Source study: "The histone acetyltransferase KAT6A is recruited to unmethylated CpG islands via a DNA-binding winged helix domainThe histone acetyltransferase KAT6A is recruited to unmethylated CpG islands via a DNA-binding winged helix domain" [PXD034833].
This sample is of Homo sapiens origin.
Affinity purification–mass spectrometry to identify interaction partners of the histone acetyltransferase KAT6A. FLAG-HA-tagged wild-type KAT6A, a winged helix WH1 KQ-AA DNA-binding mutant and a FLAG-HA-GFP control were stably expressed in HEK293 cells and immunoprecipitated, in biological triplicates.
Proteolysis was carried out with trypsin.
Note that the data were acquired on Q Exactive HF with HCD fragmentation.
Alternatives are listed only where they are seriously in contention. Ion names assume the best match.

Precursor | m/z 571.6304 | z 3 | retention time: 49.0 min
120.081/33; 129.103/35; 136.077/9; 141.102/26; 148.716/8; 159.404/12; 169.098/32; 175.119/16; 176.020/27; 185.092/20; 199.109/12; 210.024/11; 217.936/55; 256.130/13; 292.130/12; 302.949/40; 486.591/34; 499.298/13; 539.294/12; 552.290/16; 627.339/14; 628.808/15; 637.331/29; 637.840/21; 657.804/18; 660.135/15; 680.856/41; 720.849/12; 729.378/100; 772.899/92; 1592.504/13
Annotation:
- 141.102: a2+
- 169.098: b2+
- 175.119: y1+
- 185.092: int(PS)
- 256.130: b3+
- 486.591: y14+++
- 552.290: y10++
- 637.331: y12++
- 680.856: y13++
- 729.378: y14++
- 772.899: y15++
Proposed peptide: APSPSGLM[+15.9949]SPSRLPGSR
Certainty: 90%
Modified residues: oxidation on M8 | Calculated mass: 1711.8676 Da | Matched intensity: 52% | Bonds covered: 6 of 16 | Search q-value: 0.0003 | Taxon: Homo sapiens | Measured neutral mass: 1711.869 Da